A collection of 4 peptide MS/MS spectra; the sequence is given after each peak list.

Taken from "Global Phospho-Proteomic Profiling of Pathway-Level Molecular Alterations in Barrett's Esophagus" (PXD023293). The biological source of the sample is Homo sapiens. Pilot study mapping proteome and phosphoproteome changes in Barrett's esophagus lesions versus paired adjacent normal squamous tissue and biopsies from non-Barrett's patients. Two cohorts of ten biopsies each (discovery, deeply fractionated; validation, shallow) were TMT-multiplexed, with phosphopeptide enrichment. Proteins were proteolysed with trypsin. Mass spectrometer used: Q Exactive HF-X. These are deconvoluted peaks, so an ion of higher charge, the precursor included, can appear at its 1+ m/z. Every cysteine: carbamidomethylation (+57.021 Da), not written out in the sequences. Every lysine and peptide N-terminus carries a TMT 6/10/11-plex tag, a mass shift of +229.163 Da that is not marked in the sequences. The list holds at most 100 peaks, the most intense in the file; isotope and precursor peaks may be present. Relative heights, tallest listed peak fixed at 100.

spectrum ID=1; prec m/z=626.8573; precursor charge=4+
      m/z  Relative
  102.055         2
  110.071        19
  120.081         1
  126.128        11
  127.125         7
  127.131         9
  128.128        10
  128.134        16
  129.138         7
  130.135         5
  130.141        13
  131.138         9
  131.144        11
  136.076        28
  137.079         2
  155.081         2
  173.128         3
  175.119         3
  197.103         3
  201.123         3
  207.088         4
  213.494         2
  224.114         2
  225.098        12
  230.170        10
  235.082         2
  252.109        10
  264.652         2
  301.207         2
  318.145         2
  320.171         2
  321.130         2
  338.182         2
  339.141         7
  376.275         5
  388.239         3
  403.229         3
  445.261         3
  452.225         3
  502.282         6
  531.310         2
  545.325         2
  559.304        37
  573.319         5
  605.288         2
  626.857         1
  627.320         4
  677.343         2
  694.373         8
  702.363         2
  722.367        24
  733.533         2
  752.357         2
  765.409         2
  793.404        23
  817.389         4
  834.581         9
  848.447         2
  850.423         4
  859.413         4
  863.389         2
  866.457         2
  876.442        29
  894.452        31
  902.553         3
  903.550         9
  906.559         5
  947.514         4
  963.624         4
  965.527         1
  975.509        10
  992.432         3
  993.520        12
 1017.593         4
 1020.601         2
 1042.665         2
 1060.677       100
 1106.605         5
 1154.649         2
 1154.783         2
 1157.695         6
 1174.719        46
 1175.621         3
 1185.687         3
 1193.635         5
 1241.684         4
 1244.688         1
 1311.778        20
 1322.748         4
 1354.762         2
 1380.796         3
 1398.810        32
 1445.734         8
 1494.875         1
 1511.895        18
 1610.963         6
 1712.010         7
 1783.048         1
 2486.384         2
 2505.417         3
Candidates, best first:
1. ASGNYATVISHNPETKK	99%
Modified residues: only the fixed ones
Share of listed intensity explained: 85%
Bond coverage: 16 of 16
Species: Homo sapiens
Explained peaks: 102.06 (imm. E) | 110.07 (imm. H) | 126.13 (tag reporter) | 127.13 (tag reporter) | 127.13 (tag reporter) | 128.13 (tag reporter) | 128.13 (tag reporter) | 129.14 (tag reporter) | 130.14 (tag reporter) | 130.14 (tag reporter) | 131.14 (tag reporter) | 131.14 (tag reporter) | 136.08 (imm. Y) | 137.08 (imm. Y iso1) | 173.13 (internal TV-CO) | 197.10 (internal SH-CO) | 201.12 (internal TV) | 207.09 (internal SH-H2O) | 224.11 (internal HN-CO) | 225.10 (internal SH) | 230.17 (intact tag) | 252.11 (internal HN) | 301.21 (b1+) | 320.17 (internal ISH-H2O) | 321.13 (internal SHN-H2O) | 338.18 (internal ISH) | 339.14 (internal SHN) | 376.28 (y1+) | 388.24 (b2+) | 445.26 (b3+) | 452.23 (internal ISHN) | 531.31 (a4+) | 559.30 (b4+) | 626.86 (parent++++) | 694.37 (a5+) | 722.37 (b5+) | 733.53 (y2+) | 765.41 (a6+) | 793.40 (b6+) | 834.58 (y3+) | 866.46 (a7+) | 876.44 (b7-H2O+) | 894.45 (b7+) | 963.62 (y4+) | 965.53 (a8+) | 975.51 (b8-H2O+) | 993.52 (b8+) | 1042.67 (y5-H2O+) | 1060.68 (y5+) | 1106.61 (b9+) | 1157.70 (y6-NH3+) | 1174.72 (y6+) | 1175.62 (b10-H2O+) | 1193.64 (b10+) | 1311.78 (y7+) | 1380.80 (y8-H2O+) | 1398.81 (y8+) | 1494.88 (y9-NH3+) | 1511.90 (y9+) | 1610.96 (y10+) | 1712.01 (y11+) | 1783.05 (y12+)

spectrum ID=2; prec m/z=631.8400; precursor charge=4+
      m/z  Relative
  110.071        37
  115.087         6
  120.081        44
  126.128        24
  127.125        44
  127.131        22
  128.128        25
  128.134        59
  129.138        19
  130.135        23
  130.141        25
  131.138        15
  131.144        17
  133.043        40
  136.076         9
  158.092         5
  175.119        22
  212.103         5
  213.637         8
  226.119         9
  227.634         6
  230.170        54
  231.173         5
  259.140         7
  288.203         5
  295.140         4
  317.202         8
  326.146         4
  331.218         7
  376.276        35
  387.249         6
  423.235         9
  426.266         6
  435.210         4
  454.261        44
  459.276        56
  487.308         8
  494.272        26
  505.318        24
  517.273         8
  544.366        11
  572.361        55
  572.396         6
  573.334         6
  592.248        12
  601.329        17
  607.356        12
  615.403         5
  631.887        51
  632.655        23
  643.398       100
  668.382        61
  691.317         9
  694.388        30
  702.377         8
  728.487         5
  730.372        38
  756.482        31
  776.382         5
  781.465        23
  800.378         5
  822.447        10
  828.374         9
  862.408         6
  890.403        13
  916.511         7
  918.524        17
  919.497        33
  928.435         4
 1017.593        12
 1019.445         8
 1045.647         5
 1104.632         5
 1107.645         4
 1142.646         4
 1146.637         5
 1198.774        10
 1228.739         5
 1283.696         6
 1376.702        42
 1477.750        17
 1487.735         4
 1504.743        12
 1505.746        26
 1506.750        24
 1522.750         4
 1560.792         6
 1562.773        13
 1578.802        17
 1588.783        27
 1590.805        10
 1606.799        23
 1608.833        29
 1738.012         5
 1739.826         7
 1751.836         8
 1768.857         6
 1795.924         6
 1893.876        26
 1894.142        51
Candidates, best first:
1. TQIAICPNNHEVHIYEK	99%
Modified residues: only the fixed ones
Share of listed intensity explained: 53%
Bond coverage: 14 of 16
Species: Homo sapiens
Explained peaks: 110.07 (imm. H) | 126.13 (tag reporter) | 127.13 (tag reporter) | 127.13 (tag reporter) | 128.13 (tag reporter) | 128.13 (tag reporter) | 129.14 (tag reporter) | 130.14 (tag reporter) | 130.14 (tag reporter) | 131.14 (tag reporter) | 131.14 (tag reporter) | 133.04 (imm. C(cam)) | 136.08 (imm. Y) | 212.10 (internal PN) | 230.17 (intact tag) | 231.17 (intact tag iso1) | 326.15 (internal PNN) | 331.22 (b1+) | 376.28 (y1+) | 459.28 (b2+) | 487.31 (y2-H2O+) | 505.32 (y2+) | 517.27 (y15++++) | 544.37 (a3+) | 572.36 (b3+) | 592.25 (internal PNNHE) | 615.40 (a4+) | 643.40 (b4+) | 668.38 (y3+) | 691.32 (internal PNNHEV) | 728.49 (a5+) | 756.48 (b5+) | 781.47 (y4+) | 916.51 (b6+) | 918.52 (y5+) | 1017.59 (y6+) | 1146.64 (y7+) | 1283.70 (y8+) | 1608.83 (y11+) | 1751.84 (y12-NH3+) | 1768.86 (y12+)

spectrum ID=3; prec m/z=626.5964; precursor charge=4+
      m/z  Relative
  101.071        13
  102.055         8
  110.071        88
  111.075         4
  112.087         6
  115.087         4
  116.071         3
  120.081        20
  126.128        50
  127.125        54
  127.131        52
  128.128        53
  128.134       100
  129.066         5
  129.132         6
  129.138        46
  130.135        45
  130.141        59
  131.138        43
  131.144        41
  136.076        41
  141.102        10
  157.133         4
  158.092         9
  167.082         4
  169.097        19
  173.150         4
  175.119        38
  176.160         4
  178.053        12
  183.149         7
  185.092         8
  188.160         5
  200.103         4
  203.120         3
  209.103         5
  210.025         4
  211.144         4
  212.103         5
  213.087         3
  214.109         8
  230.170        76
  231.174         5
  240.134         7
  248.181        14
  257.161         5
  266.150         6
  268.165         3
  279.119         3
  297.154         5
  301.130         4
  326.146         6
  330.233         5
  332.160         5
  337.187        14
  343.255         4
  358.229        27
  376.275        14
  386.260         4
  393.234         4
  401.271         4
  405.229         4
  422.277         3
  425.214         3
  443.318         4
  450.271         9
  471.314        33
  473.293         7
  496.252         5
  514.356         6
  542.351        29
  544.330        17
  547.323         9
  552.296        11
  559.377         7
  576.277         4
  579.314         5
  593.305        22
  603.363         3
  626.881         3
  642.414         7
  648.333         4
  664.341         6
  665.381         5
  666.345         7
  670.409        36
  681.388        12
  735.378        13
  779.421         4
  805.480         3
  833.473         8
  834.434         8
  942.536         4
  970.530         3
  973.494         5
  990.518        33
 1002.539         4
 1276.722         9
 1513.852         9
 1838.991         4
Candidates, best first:
1. QLAQYHAKDPNNLFMVR	99%
Modified residues: only the fixed ones
Share of listed intensity explained: 79%
Bond coverage: 12 of 16
Species: Homo sapiens
Explained peaks: 101.07 (imm. Q) | 110.07 (imm. H) | 111.08 (imm. H iso1) | 112.09 (imm. R-NH3) | 120.08 (imm. F) | 126.13 (tag reporter) | 127.13 (tag reporter) | 127.13 (tag reporter) | 128.13 (tag reporter) | 128.13 (tag reporter) | 129.13 (tag reporter) | 129.14 (tag reporter) | 130.14 (tag reporter) | 130.14 (tag reporter) | 131.14 (tag reporter) | 131.14 (tag reporter) | 136.08 (imm. Y) | 158.09 (y1-NH3+) | 175.12 (y1+) | 185.09 (internal DP-CO) | 200.10 (internal AQ) | 203.12 (y3++) | 209.10 (internal HA) | 212.10 (internal PN) | 213.09 (internal DP) | 230.17 (intact tag) | 231.17 (intact tag iso1) | 257.16 (y2-NH3+) | 279.12 (internal FM) | 301.13 (internal YH) | 326.15 (internal PNN) | 330.23 (a1+) | 358.23 (b1+) | 405.23 (y3+) | 443.32 (a2+) | 471.31 (b2+) | 473.29 (internal KD) | 514.36 (a3+) | 542.35 (b3+) | 544.33 (internal AKD) | 552.30 (y4+) | 642.41 (a4+) | 665.38 (y5+) | 670.41 (b4+) | 681.39 (internal HAKD) | 779.42 (y6+) | 805.48 (a5+) | 833.47 (b5+) | 942.54 (a6+) | 970.53 (b6+) | 973.49 (y8-NH3+) | 990.52 (y8+) | 1513.85 (b9+) | 1838.99 (b12+)

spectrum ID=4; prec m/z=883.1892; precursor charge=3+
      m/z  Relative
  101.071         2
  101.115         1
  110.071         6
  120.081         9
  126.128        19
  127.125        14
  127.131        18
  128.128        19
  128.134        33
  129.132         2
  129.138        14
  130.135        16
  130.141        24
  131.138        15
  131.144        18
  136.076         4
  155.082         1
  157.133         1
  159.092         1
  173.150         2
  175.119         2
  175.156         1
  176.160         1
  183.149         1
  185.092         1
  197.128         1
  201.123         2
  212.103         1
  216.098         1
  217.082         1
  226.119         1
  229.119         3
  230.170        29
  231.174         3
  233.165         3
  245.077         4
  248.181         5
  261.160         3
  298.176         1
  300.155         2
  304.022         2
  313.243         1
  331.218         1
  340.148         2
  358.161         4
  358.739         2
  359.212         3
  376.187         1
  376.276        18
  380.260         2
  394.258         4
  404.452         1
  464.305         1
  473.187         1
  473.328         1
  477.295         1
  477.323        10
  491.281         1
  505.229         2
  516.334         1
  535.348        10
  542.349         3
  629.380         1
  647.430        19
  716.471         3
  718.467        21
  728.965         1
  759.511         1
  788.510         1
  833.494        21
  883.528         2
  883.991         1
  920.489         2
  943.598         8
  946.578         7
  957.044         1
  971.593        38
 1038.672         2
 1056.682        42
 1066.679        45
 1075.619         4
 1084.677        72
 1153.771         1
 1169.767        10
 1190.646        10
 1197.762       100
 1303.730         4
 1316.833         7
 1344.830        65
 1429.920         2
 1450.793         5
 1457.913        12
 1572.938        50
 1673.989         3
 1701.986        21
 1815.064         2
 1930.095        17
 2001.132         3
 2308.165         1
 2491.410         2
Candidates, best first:
1. EKAPSIIFIDELDAIGTK	99%
Modified residues: only the fixed ones
Share of listed intensity explained: 88%
Bond coverage: 15 of 17
Species: Homo sapiens
Explained peaks: 120.08 (imm. F) | 126.13 (tag reporter) | 127.13 (tag reporter) | 127.13 (tag reporter) | 128.13 (tag reporter) | 128.13 (tag reporter) | 129.13 (tag reporter) | 129.14 (tag reporter) | 130.14 (tag reporter) | 130.14 (tag reporter) | 131.14 (tag reporter) | 131.14 (tag reporter) | 185.09 (internal PS) | 201.12 (internal SI) | 217.08 (internal DE-CO) | 229.12 (internal ID) | 230.17 (intact tag) | 231.17 (intact tag iso1) | 233.17 (internal IF-CO) | 245.08 (internal DE) | 261.16 (internal IF) | 298.18 (internal PSI) | 300.16 (internal LDA) | 331.22 (a1+) | 340.15 (internal IDE-H2O) | 358.16 (internal IDE) | 358.74 (b2++) | 359.21 (b1+) | 376.19 (internal FID) | 376.28 (y1+) | 394.26 (b3++) | 473.19 (internal DELD) | 477.30 (b5-H2O++) | 477.32 (y2+) | 505.23 (internal FIDE) | 516.33 (y3-H2O+) | 647.43 (y4+) | 716.47 (b2+) | 718.47 (y5+) | 759.51 (a3+) | 833.49 (y6+) | 943.60 (a5+) | 946.58 (y7+) | 957.04 (b13-NH3++) | 971.59 (b5+) | 1056.68 (a6+) | 1075.62 (y8+) | 1084.68 (b6+) | 1169.77 (a7+) | 1190.65 (y9+) | 1197.76 (b7+) | 1303.73 (y10+) | 1316.83 (a8+) | 1344.83 (b8+) | 1429.92 (a9+) | 1450.79 (y11+) | 1457.91 (b9+) | 1572.94 (b10+) | 1673.99 (a11+) | 1701.99 (b11+) | 1815.06 (b12+) | 1930.10 (b13+) | 2001.13 (b14+)